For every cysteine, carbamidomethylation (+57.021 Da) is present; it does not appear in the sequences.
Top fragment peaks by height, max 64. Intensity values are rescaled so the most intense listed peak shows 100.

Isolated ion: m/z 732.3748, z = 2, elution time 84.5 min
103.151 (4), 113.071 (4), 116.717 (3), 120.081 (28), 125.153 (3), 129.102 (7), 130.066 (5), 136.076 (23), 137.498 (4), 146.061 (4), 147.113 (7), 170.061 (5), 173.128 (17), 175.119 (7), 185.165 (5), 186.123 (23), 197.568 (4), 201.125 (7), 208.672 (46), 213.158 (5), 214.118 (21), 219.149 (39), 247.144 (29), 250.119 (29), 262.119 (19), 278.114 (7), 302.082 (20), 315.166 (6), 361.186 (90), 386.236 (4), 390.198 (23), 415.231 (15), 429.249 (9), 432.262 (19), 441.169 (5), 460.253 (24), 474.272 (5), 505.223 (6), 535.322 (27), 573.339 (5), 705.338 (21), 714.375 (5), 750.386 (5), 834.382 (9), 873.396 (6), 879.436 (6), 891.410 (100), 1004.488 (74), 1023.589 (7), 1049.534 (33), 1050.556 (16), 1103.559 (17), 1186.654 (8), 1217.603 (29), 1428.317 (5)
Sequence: VFNVLGESIDGGEK
Chance of being right: 99%
PTMs: none; Chemical formula: C64H102N16O23; Intensity explained: 67%; Backbone bonds with an ion: 9 of 13; Source protein: ATP synthase subunit beta (atpD, A0A3S6QPJ3); Taxon: Liquorilactobacillus hordei; Neutral mass: 1462.735 Da; Stretches of unproven order: V1-F2, S8-I9, G11-E13
Assignments: [(120.081, "immonium F"), (129.102, "y1-H2O"), (147.113, "y1"), (173.128, "int SI-CO"), (185.165, "int VL-CO"), (186.123, "int NV-CO"), (201.125, "int SI"), (213.158, "int VL"), (214.118, "int NV"), (219.149, "a2"), (247.144, "b2"), (262.119, "int FN"), (315.166, "y3-H2O"), (361.186, "b3"), (390.198, "y4"), (432.262, "a4"), (460.253, "b4"), (474.272, "int FNVL"), (505.223, "y5"), (573.339, "b5"), (705.338, "y7"), (834.382, "y8"), (873.396, "y9-H2O"), (891.410, "y9"), (1004.488, "y10"), (1103.559, "y11"), (1217.603, "y12")]

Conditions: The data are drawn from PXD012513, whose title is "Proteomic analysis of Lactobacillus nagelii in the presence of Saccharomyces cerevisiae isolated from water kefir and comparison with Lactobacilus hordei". The sample: organism: Liquorilactobacillus hordei; strain: TMW 1.1822; material: whole culture cells; treatment: none (single culture); time: 10 hour; medium: water kefir medium. Digestion was done with trypsin. Instrument: Q Exactive HF; fragmentation: HCD.